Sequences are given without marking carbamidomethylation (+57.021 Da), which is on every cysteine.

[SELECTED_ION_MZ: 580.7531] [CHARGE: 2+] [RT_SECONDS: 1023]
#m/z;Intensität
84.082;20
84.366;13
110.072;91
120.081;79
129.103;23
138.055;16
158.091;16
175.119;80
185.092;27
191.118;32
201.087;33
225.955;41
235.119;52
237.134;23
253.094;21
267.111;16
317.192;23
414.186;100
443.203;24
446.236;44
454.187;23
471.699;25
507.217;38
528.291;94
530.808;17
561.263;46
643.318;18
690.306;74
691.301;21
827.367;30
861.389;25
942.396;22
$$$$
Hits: {"FADHEDEAAR": "99%"}
Modifications: none
Bond coverage: 8 of 9
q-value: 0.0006
From protein: TetR/AcrR family transcriptional regulator (OGH68_16770, A0ABY6IAI6)
Location: 71-80
Species: Streptomyces peucetius
Observed mass: 1159.492 Da
Peak labels:
ion	m/z
imm. H	110.072
imm. F	120.081
y1-NH3	158.091
y1	175.119
a2	191.118
int EA	201.087
int DH	253.094
int HE	267.111
y3	317.192
y7^2	414.186
y4	446.236
y8^2	471.699
y9^2	507.217
y5	561.263
y6	690.306
y7	827.367
y8	942.396

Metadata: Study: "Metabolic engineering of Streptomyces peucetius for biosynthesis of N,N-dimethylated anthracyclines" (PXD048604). Organism(s): Streptomyces peucetius subsp. caesius. Proteins were digested with trypsin. Peptides were fragmented with HCD and the spectra were recorded on Q Exactive HF.